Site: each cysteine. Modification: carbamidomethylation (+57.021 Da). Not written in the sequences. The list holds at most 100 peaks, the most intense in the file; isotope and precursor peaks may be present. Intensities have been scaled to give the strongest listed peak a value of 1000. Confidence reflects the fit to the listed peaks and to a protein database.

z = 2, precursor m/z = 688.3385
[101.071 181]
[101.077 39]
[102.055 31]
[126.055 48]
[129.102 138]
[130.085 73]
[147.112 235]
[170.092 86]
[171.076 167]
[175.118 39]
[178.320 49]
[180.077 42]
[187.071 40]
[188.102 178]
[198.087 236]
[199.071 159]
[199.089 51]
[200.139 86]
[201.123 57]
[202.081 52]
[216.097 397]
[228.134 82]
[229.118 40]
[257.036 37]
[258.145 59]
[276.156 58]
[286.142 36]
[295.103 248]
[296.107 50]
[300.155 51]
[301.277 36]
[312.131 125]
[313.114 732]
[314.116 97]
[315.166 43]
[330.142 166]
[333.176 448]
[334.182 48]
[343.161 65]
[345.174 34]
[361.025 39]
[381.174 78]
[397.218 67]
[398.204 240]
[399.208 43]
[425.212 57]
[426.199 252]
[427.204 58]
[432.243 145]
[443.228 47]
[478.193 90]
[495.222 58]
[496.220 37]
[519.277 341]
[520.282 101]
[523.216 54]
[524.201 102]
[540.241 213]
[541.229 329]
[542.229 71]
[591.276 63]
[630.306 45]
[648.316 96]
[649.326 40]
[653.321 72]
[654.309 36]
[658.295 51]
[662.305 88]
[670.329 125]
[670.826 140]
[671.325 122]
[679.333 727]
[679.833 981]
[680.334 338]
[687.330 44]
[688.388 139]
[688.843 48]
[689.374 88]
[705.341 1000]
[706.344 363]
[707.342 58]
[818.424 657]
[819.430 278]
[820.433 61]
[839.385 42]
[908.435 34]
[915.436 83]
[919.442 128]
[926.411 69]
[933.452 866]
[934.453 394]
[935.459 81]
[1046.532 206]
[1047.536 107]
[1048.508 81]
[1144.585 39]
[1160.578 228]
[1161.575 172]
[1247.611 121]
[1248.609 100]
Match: QSNLDLGESVGEK [secure]
PTMs: none
Observed mass: 1374.662 Da
Order not fixed by the main ion series: none
Identified fragments:
mz,ion
147.11,y1 +K
276.16,y2 +E
333.18,y3 +G
432.24,y4 +V
519.28,y5 +S
648.32,y6 +E
705.34,y7 +G
818.42,y8 +L
933.45,y9 +D
1046.53,y10 +L
1160.58,y11 +N
1247.61,y12 +S
216.10,b2 +QS
330.14,b3 +N
443.23,b4 +L
129.10,y1-H2O
130.09,y1-NH3
258.15,y2-H2O
315.17,y3-H2O
630.31,y6-H2O
915.44,y9-H2O
198.09,b2-H2O
199.07,b2-NH3
312.13,b3-H2O
313.11,b3-NH3
425.21,b4-H2O
426.20,b4-NH3
540.24,b5-H2O
541.23,b5-NH3
653.32,b6-H2O
654.31,b6-NH3
839.39,b8-H2O
101.07,a1
188.10,a2
679.33,precursor-H2O²⁺
187.07,GE internal
200.14,NL-CO internal
201.12,LD-CO internal
202.08,SN internal
228.13,NL internal
229.12,LD internal
286.14,DLG internal
300.16,LGE internal
343.16,NLD internal
102.06,E immonium
199.09,b2-H2O iso1
314.12,b3-NH3 iso1
334.18,y3 iso1
427.20,b4-NH3 iso1
520.28,y5 iso1
542.23,b5-NH3 iso1
679.83,precursor-H2O²⁺ iso1
680.33,precursor-H2O²⁺ iso2
706.34,y7 iso1
707.34,y7 iso2
819.43,y8 iso1
820.43,y8 iso2
934.45,y9 iso1
935.46,y9 iso2
1047.54,y10 iso1
1161.58,y11 iso1
1248.61,y12 iso1

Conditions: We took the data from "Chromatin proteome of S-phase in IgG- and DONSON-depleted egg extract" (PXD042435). Sample: Xenopus laevis. Conditions of this sample: material: egg extract replicating chromatin; fraction: band 02. Proteolytic enzyme: trypsin. The mass spectrometer was Orbitrap Fusion Lumos.